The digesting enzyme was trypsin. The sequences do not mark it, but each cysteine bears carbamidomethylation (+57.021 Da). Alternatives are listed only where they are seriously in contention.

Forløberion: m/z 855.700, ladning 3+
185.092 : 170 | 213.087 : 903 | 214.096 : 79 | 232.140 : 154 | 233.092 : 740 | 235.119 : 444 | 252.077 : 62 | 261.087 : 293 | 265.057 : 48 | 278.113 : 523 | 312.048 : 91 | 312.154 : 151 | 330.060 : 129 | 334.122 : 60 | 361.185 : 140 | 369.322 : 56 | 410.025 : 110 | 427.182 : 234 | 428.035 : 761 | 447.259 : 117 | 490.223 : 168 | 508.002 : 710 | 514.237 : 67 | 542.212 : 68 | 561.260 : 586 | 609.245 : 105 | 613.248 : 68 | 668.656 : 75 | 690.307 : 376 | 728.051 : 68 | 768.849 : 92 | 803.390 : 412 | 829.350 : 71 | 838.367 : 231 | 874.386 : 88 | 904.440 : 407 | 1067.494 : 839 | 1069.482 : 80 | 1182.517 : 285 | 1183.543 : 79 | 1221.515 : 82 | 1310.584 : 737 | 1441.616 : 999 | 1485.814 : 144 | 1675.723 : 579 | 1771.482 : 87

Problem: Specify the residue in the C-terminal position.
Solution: Arginine (R).

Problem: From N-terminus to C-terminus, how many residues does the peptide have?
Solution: Residue count: 22.

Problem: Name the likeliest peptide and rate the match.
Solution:
* YNPDVDDAPHMQDYTLEAEEGR (near certain)

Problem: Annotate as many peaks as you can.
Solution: 185.092 = internal PD-CO, 213.087 = internal PD, 232.140 = y2, 235.119 = internal PH, 261.087 = b2-NH3, 278.113 = b2, 312.154 = internal PDV, 361.185 = y3, 427.182 = internal PDVD, 490.223 = y4, 561.260 = y5, 609.245 = internal PHMQD, 613.248 = internal PDVDDA, 690.307 = y6, 803.390 = y7, 838.367 = y14^2+, 904.440 = y8, 1067.494 = y9, 1182.517 = y10, 1310.584 = y11, 1441.616 = y12, 1675.723 = y14